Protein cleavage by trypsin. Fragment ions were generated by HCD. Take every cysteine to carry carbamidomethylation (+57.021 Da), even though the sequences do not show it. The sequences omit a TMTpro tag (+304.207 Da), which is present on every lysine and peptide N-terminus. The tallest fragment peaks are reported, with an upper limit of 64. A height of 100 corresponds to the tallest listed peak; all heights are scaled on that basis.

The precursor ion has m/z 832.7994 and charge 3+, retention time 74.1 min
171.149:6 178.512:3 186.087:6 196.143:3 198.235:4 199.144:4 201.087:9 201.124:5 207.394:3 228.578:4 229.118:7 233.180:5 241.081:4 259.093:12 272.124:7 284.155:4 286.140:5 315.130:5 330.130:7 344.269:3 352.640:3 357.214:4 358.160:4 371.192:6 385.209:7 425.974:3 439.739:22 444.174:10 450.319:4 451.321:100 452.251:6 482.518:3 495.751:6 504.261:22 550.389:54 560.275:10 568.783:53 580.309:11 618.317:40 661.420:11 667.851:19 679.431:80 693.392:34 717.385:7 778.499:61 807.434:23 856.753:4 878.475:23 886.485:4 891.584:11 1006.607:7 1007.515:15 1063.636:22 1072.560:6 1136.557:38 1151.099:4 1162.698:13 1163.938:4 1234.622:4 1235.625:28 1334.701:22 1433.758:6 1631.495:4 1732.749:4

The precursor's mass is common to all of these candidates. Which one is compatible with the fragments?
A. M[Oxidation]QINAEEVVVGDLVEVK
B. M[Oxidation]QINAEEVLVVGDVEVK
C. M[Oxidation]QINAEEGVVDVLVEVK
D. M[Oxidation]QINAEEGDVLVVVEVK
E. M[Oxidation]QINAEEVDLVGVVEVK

Answer: A

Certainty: very high, 99%
Peak assignments: 451.321 y(1), 550.389 y(2), 679.431 y(3), 778.499 y(4), 891.584 y(5), 1006.607 y(6), 1063.636 y(7), 1162.698 y(8), 452.251 b(1), 580.309 b(2), 693.392 b(3), 807.434 b(4), 878.475 b(5), 1007.515 b(6), 1136.557 b(7), 1235.625 b(8), 1334.701 b(9), 1433.758 b(10), 661.420 y(3)-H2O, 1072.560 b(7)-CH4SO, 171.149 int VV-CO, 186.087 int NA, 199.144 int VV, 201.087 int AE, 201.124 int EV-CO, 229.118 int EV, 241.081 int EE-H2O, 259.093 int EE, 272.124 int VGD, 286.140 int GDL, 315.130 int NAE, 330.130 int AEE, 358.160 int EEV, 371.192 int VVGD, 385.209 int VGDL, 444.174 int NAEE